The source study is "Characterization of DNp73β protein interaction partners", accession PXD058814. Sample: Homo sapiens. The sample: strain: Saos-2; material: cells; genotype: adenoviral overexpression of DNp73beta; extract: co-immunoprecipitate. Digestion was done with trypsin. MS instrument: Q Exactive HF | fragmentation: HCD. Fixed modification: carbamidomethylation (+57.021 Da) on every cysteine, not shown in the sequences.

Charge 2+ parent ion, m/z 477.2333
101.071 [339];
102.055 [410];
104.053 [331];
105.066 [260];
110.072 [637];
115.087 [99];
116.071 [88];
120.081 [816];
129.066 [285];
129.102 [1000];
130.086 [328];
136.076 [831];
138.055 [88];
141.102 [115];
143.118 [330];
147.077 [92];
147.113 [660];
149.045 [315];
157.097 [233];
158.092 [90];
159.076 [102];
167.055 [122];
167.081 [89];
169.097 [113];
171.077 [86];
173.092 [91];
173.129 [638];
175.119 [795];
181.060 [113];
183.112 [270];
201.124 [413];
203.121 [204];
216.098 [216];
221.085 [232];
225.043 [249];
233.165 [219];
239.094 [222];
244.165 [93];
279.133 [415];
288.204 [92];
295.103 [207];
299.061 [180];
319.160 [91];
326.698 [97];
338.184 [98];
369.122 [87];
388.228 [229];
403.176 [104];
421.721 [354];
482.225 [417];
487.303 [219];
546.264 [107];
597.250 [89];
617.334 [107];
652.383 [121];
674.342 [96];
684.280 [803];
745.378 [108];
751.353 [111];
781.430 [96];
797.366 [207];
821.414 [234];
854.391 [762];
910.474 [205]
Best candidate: VGISDYGDK
ID confidence: secure
Modified residues: none; Molecular formula: C41H64N10O16; Monoisotopic mass: 952.4502 Da; Mass error: +2.0 ppm; Bond coverage: 7 of 8; Taxon: Homo sapiens; Measured neutral mass: 952.452 Da
Interpreted peaks: a2 (129.10) | y1-NH3 (130.09) | imm. Y (136.08) | y1 (147.11) | b2 (157.10) | y3 (319.16) | y4 (482.23) | y5 (597.25) | y6 (684.28) | y7 (797.37) | y8 (854.39)